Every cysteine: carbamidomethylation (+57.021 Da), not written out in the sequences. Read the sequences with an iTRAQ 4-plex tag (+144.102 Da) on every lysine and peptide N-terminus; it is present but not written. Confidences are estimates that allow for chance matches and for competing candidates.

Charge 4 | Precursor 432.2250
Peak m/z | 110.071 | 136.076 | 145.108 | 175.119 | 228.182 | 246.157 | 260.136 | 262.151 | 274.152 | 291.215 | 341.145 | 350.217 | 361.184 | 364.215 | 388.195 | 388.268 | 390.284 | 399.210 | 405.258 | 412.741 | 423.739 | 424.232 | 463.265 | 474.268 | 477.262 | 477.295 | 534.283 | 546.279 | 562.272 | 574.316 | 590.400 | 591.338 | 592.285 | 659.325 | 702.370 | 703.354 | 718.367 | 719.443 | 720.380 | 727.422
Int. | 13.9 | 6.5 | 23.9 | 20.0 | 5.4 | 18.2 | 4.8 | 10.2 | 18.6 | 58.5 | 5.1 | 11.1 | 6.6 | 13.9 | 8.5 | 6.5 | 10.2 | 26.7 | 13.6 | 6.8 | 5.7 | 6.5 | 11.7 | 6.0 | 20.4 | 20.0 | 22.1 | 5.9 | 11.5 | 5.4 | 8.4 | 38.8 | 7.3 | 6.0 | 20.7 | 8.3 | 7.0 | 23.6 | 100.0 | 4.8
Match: TDRPLPENPYHSR
Est. probability: 0.99
Could also be: n/a
Modified residues: only the fixed ones
Elemental formula: C72[13C]3H116N23[15N]O23
Monoisotopic mass: 1724.8716 Da
Error: -0.4 ppm
Bonds covered: 10 of 12
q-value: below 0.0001
Observed mass: 1724.871 Da
Order not shown by the fragments: R3-L5
Peak identities: immonium H (110.07); immonium Y (136.08); whole tag (145.11); y1 (175.12); b1 (246.16); y2 (262.15); int. PEN (341.15); b2 (361.18); b5 2+ (364.22); y3 (399.21); b6 2+ (412.74); b7 2+ (477.26); b8 2+ (534.28); y4 (562.27); y5 (659.33); b5 (727.42)

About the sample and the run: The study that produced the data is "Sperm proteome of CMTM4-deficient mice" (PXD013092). Organism(s): Mus musculus. Enzyme: trypsin. The instrument was Q Exactive.